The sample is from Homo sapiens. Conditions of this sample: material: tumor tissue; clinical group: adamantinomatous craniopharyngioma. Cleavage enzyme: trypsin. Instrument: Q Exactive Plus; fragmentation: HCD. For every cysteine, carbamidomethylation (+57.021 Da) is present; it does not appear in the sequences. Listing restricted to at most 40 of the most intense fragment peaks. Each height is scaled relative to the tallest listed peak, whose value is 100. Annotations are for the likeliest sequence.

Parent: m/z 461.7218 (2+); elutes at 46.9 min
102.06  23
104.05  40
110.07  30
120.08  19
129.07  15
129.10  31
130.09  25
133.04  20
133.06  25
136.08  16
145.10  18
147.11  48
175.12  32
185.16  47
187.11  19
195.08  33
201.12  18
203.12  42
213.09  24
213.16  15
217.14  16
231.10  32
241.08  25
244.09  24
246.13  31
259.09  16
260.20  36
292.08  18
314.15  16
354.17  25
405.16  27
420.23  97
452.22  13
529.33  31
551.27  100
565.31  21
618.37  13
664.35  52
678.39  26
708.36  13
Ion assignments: a1 102.06, imm. M 104.05, y1-H2O 129.10, y1-NH3 130.09, imm. C(cam) 133.04, y1 147.11, a2 231.10, b2-H2O 241.08, b2 259.09, y2 260.20, internal-MC 292.08, b3-H2O 354.17, internal-LMC 405.16, y3 420.23, y4 551.27, y5 664.35
Top candidate: EELMCLK
Match probability: 99%
Precursor mass error: -1.0 ppm
Explained intensity: 53%
Cleavages seen: 5 of 6
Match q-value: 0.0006
Precursor neutral mass: 921.429 Da